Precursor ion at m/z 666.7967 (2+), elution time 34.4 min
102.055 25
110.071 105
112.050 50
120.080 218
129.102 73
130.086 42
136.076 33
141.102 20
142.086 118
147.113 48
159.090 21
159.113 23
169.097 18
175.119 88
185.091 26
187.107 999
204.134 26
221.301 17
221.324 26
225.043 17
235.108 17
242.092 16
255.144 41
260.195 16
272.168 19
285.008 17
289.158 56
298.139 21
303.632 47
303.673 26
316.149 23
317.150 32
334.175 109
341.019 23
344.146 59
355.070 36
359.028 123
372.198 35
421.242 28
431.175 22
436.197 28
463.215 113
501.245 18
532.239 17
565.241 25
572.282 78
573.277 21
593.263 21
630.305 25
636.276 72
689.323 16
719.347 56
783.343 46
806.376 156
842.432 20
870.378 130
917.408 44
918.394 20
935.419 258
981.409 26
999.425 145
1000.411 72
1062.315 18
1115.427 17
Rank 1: FK[Carboxymethyl]ESFAEM[Oxidation]NR, probability 75%
Ion assignments: immonium E (102.055), immonium F (120.080), y(1) (175.119), y(2) (289.158), b(2)-NH3 (317.150), b(2) (334.175), y(3)-CH4SO (372.198), y(3) (436.197), b(3) (463.215), y(4)-CH4SO (501.245), b(4)-H2O (532.239), y(4) (565.241), y(5)-CH4SO (572.282), y(9)++ (593.263), y(5) (636.276), y(6)-CH4SO (719.347), y(6) (783.343), y(7)-CH4SO (806.376), y(7) (870.378), y(8)-CH4SO (935.419), y(8)-H2O (981.409), y(8) (999.425)

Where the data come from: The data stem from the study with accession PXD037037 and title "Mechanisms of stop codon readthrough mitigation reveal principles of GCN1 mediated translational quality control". The study's record names Caenorhabditis elegans and Homo sapiens. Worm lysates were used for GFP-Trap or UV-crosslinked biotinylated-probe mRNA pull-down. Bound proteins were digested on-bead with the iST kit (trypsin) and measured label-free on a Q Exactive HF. The proteins underwent trypsin digestion. The peptide ions were fragmented by HCD; the mass spectrometer was Q Exactive HF.